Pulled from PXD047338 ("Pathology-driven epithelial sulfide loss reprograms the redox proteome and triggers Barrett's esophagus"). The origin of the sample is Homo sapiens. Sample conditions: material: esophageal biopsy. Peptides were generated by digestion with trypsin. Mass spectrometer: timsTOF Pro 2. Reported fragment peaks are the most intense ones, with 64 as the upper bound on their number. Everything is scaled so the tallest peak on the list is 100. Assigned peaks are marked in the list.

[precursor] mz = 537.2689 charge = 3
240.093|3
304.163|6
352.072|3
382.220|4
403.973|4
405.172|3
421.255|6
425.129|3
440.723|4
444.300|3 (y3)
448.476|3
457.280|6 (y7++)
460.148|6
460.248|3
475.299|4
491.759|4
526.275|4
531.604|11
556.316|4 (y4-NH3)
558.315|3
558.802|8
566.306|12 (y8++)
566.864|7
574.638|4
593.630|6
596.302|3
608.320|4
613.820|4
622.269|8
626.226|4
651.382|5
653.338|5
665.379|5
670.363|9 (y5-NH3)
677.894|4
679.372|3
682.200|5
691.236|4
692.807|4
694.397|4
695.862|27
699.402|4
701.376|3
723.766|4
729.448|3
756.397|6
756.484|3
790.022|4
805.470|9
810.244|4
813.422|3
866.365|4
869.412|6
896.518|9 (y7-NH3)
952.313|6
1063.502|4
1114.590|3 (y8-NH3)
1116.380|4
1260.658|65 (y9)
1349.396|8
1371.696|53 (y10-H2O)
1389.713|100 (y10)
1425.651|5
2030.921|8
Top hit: GYEEW[+31.9898]LLNEIRR (40%); anything else (60%)